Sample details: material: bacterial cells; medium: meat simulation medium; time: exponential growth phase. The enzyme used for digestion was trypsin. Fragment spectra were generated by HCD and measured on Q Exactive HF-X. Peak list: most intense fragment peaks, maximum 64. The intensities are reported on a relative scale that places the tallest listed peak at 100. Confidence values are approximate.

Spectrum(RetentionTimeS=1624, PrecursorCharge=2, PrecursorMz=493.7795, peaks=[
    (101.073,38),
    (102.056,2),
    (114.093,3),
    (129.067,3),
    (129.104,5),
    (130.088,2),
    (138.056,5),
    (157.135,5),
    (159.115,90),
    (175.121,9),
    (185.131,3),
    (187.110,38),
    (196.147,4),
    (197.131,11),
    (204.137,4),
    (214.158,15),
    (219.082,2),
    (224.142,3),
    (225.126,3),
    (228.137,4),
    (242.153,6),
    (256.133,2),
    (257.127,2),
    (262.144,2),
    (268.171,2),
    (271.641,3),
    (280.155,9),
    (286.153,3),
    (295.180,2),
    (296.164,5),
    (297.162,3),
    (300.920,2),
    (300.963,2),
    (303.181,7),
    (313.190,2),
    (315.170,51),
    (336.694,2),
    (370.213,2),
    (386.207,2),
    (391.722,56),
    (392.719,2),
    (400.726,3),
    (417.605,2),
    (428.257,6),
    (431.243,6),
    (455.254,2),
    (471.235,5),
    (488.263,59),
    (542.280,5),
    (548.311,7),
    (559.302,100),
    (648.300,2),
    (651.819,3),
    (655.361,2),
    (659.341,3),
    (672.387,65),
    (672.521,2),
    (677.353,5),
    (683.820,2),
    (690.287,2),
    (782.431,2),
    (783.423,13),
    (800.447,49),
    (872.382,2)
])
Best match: SVQIAGQQR
Confidence in the match: 99%
Mods: none
Calculated monoisotopic mass: 985.5305 Da
Precursor error: +14.1 ppm
Share of listed intensity explained: 80%
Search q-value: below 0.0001
Neutral mass: 985.544 Da
Annotated peaks: 175.121 is y1 | 303.181 is y2 | 431.243 is y3 | 488.263 is y4 | 559.302 is y5 | 280.155 is y5^2 | 672.387 is y6 | 336.694 is y6^2 | 800.447 is y7 | 400.726 is y7^2 | 187.110 is b2 | 315.170 is b3 | 428.257 is b4 | 286.153 is y2-NH3 | 471.235 is y4-NH3 | 542.280 is y5-NH3 | 271.641 is y5-NH3^2 | 655.361 is y6-NH3 | 783.423 is y7-NH3 | 297.162 is b3-H2O | 159.115 is a2 | 129.067 is int(AG) | 157.135 is int(IA-CO) | 185.131 is int(IA) | 214.158 is int(QI-CO) | 228.137 is int(VQ) | 242.153 is int(QI) | 257.127 is int(QQ) | 313.190 is int(QIA) | 370.213 is int(QIAG) | 101.073 is immonium Q